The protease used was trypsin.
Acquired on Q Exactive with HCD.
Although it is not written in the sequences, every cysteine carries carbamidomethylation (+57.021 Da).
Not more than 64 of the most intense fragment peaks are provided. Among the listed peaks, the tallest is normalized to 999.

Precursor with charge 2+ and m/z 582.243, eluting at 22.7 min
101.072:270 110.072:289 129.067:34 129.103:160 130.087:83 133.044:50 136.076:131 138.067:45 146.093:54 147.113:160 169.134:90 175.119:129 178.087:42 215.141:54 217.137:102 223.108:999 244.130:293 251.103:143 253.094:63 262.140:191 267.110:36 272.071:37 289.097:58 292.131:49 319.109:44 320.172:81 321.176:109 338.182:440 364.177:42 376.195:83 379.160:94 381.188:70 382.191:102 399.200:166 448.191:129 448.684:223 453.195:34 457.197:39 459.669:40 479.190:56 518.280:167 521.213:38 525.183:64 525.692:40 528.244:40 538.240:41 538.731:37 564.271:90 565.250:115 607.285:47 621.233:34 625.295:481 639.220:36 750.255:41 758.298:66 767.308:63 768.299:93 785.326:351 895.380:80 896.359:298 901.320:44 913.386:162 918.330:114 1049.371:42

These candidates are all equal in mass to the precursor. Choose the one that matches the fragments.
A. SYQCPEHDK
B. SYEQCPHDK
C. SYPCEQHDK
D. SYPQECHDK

It is A, SYQCPEHDK. In terms of matched b and y ions, the counts are 11 for A, 7 for B, 7 for C and 7 for D.

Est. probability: 99%
Fragment matches:
147.11  y(1)
262.14  y(2)
399.20  y(3)
528.24  y(4)
625.30  y(5)
785.33  y(6)
913.39  y(7)
457.20  y(7)++
538.73  y(8)++
251.10  b(2)
379.16  b(3)
129.10  y(1)-H2O
130.09  y(1)-NH3
244.13  y(2)-H2O
381.19  y(3)-H2O
607.29  y(5)-H2O
767.31  y(6)-H2O
768.30  y(6)-NH3
895.38  y(7)-H2O
896.36  y(7)-NH3
448.19  y(7)-H2O++
448.68  y(7)-NH3++
223.11  a(2)
253.09  int. HD
267.11  int. EH
289.10  int. QC
292.13  int. YQ
479.19  int. PEHD
101.07  immonium Q
110.07  immonium H
133.04  immonium C(cam)
136.08  immonium Y